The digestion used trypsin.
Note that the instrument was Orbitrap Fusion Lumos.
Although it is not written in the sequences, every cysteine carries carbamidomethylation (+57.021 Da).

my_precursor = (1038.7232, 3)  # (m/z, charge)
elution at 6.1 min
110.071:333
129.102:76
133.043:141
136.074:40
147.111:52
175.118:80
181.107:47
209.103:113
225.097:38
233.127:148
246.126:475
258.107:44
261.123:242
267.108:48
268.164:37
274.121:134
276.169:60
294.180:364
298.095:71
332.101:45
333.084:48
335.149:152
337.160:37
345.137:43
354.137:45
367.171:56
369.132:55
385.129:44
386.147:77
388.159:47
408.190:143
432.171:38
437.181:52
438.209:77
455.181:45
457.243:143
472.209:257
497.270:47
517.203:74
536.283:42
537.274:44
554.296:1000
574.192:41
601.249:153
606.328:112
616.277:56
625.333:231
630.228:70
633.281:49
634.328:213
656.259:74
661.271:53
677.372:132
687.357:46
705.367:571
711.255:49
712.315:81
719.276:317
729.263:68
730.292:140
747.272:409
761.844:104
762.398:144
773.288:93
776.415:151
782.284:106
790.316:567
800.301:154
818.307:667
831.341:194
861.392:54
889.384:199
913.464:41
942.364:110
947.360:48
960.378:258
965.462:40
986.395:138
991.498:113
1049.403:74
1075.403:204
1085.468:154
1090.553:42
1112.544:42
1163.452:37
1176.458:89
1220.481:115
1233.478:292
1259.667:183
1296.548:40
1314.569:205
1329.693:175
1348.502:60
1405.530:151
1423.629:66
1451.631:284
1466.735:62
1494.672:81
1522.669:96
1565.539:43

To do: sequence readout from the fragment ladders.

Taking the precursor at m/z 1038.7232 with its charge of 3+, we get a neutral mass of 3113.148 Da.

Take water plus a proton (19.018) as the start and read the y series from the C-terminus:
y1 175.118: +156.100 = R
y2 335.149: +160.031 = C(+57.02)
y3 472.209: +137.060 = H
y4 601.249: +129.040 = E
y5 730.292: +129.043 = E
y6 831.341: +101.049 = T
y7 960.378: +129.037 = E
y8 1075.403: +115.025 = D
y9 1176.458: +101.055 = T
y10 1233.478: +57.020 = G
y11 1348.502: +115.024 = D
y12 1405.530: +57.028 = G
Remainder from the last y ion to MH+: 1708.63 = a gap, not read here

Beginning at a proton (1.007), read the b ions from the N-terminus:
b2 274.121: +273.114 = tentatively C(+57.02) + L/I, or S + W, order unknown
b3 437.181: +163.060 = Y
b5 661.271: +224.090 = tentatively H + S, order unknown
b6 790.316: +129.045 = E
b7 889.384: +99.068 = V
b8 1049.403: +160.019 = C(+57.02)
b9 1163.452: +114.049 = N
b10 1220.481: +57.029 = G

Across the two ladders, b 1220.481 to the complement of y 1405.530: 489.15 = a gap, not read here

Reading, N- to C-terminus: <273.114>Y<224.090>EVCNG<489.15>GDGTDETEEHCR (unresolved stretches are given as masses).

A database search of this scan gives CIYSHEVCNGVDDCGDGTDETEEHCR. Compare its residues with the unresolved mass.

273.114 = C(cam)I (calculated 273.115)
224.090 = SH (calculated 224.091)
489.15 = VDDC(cam) (calculated 489.153)
Total: 3113.149 Da calculated, 3113.148 Da from the precursor.

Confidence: very strong
Assignments:
  175.118 y1
  335.149 y2
  472.209 y3
  601.249 y4
  730.292 y5
  831.341 y6
  960.378 y7
  1075.403 y8
  1176.458 y9
  1233.478 y10
  1348.502 y11
  1405.530 y12
  1565.539 y13
  274.121 b2
  437.181 b3
  661.271 b5
  790.316 b6
  889.384 b7
  1049.403 b8
  1163.452 b9
  1220.481 b10
  455.181 y3-17
  942.364 y7-18
  133.043 a1
  246.126 a2
  633.281 a5
  861.392 a7
  332.101 internal CNG
  333.084 internal DCG
  354.137 internal SHE
  388.159 internal YSH
  517.203 internal YSHE
  110.071 imm. H
  136.074 imm. Y